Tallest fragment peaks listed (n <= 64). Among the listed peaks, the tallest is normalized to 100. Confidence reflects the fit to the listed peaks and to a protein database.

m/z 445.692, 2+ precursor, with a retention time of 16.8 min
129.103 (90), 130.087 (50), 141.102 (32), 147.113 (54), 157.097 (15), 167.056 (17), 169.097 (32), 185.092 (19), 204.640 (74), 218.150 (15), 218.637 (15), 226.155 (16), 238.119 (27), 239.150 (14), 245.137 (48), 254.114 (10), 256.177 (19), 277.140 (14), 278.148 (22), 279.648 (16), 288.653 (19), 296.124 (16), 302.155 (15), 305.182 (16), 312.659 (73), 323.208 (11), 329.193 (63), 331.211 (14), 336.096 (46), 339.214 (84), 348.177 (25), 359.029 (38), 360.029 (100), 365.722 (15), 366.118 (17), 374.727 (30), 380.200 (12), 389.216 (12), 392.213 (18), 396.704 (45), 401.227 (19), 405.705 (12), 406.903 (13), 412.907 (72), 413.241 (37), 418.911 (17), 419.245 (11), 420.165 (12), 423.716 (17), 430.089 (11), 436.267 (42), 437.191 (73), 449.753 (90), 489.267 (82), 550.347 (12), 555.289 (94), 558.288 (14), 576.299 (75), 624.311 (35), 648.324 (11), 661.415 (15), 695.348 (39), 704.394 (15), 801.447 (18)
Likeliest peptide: PAS[Phospho]PEPGR
Confidence: fairly high
Modifications: phosphorylation on S3; Molecular formula: C34H56N11O15P; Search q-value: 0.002; Protein's organism: Homo sapiens; Residues the ladder does not order: P1-A2, P4-E5, P6-R8
Interpreted peaks: 141.102 a2; 169.097 b2; 238.119 b3-H3PO4; 278.148 y5++; 312.659 y6-H3PO4++; 329.193 y3; 336.096 b3; 348.177 y7-H3PO4++; 396.704 precursor-H3PO4++; 555.289 y5; 624.311 y6-H3PO4; 695.348 y7-H3PO4

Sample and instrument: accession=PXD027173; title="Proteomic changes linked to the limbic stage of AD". The analysed material came from Homo sapiens. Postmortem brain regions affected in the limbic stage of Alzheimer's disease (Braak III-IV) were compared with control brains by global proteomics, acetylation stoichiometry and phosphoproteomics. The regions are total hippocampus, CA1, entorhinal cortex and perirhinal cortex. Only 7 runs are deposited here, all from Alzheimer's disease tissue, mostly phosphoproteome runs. Cryostat sections lysed in SDS/DTT, alkylated, ethanol precipitated; lysines chemically acetylated with NAS-d3 for global/acetylome, or Fe(III)-IMAC phosphopeptide enrichment; tryptic digestion; nanoLC C18 on Q Exactive HF-X, top20 or top15 DDA. Sample conditions: material: brain tissue, entorhinal cortex; clinical group: Alzheimer's disease (Braak stage III-IV); extract: Fe(III)-IMAC phosphopeptide enrichment. Protease used: trypsin. Acquired with HCD fragmentation.